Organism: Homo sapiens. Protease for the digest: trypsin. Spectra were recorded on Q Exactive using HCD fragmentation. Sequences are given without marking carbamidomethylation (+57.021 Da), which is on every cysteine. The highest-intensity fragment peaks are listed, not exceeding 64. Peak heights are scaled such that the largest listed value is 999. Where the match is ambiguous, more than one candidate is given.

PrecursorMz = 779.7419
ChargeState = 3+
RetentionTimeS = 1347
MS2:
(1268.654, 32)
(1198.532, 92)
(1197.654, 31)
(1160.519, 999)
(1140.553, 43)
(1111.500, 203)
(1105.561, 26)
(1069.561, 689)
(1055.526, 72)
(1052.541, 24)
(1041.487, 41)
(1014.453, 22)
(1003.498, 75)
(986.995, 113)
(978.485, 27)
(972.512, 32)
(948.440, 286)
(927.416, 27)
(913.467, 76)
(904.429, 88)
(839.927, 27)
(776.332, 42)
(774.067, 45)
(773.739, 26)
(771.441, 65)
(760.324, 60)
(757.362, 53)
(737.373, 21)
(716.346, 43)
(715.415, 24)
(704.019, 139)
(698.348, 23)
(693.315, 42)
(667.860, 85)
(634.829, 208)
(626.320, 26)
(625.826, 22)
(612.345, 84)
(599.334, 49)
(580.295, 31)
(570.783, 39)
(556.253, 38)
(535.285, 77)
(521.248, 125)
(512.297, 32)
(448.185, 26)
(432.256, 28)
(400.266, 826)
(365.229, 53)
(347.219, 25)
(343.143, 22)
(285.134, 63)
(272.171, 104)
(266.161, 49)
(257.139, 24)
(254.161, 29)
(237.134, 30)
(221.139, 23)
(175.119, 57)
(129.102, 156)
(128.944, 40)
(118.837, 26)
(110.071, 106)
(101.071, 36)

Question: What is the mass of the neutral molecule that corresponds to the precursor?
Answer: The value is 2336.204 Da, the product of (m/z − 1.00728) and 3.

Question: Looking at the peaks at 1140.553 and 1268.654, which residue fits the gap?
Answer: A gap of 128.101 fits lysine (K), residue mass 128.095.

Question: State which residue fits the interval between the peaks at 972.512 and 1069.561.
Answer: The peaks are 97.049 apart, matching proline (P) with residue mass 97.053.

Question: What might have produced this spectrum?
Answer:
1) KVHFFTQDHKPSNPLEKER, secure, 99%

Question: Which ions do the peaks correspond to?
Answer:
imm. Q: 101.07
imm. H: 110.07
y1: 175.12
b3-H2O: 347.22
b3: 365.23
y3: 432.26
b4: 512.30
y9²⁺: 535.29
b9²⁺: 570.78
y10²⁺: 599.33
b10-H2O²⁺: 625.83
b10-NH3²⁺: 626.32
b10²⁺: 634.83
y11²⁺: 667.86
y17³⁺: 704.02
y6: 771.44
prec-H2O³⁺: 773.74
prec-NH3³⁺: 774.07
y14²⁺: 839.93
y15²⁺: 913.47
y8: 972.51
y16-NH3²⁺: 978.49
y16²⁺: 987.00
b8: 1003.50
y9-NH3: 1052.54
y17²⁺: 1055.53
y9: 1069.56
b9: 1140.55
y10: 1197.65
b10: 1268.65